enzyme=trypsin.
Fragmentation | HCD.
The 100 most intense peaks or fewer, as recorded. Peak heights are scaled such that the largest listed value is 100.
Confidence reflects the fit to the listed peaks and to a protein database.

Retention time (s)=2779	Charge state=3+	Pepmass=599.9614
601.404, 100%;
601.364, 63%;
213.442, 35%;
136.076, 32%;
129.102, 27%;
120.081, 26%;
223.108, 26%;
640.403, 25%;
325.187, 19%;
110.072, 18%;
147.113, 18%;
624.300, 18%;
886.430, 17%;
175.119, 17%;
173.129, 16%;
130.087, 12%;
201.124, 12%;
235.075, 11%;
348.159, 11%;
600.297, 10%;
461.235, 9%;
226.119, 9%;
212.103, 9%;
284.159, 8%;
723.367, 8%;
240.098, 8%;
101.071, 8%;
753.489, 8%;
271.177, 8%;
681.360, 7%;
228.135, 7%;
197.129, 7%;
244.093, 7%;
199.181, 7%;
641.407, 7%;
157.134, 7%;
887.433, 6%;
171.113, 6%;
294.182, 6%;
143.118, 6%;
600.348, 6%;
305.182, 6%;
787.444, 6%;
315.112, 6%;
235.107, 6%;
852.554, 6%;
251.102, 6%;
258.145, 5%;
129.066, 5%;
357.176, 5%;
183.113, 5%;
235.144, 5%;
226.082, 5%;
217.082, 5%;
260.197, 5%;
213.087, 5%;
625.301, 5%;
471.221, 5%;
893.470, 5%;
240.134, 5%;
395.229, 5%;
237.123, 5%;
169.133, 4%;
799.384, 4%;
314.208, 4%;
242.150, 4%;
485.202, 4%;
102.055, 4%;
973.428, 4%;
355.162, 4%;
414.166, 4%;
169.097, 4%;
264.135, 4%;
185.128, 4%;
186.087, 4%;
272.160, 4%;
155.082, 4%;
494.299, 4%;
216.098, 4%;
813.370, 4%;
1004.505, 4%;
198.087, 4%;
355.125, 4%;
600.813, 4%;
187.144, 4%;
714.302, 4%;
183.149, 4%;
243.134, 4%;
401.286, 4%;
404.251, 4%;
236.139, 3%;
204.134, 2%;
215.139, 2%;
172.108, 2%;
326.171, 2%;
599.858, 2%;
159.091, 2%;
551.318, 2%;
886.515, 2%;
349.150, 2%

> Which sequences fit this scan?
{"SYYAINTVYVYGQEK": 0.99}

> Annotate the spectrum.
136.08 imm Y; 129.10 y_1-H2O; 223.11 a_2; 147.11 y_1; 624.30 y_5; 886.43 y_7; 130.09 y_1-NH3; 461.24 y_4; 723.37 y_6; 101.07 imm Q; 887.43 y_7 isotope; 251.10 b_2; 258.15 y_2-H2O; 625.30 y_5 isotope; 485.20 b_4; 102.06 imm E; 414.17 b_3; 813.37 b_7; 349.15 int(YGQ)

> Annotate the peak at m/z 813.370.
m/z 813.370 corresponds to b_7, i.e. the first 7 residues (SYYAINT), charge 1+.

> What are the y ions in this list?
y1, y4, y5, y6 and y7.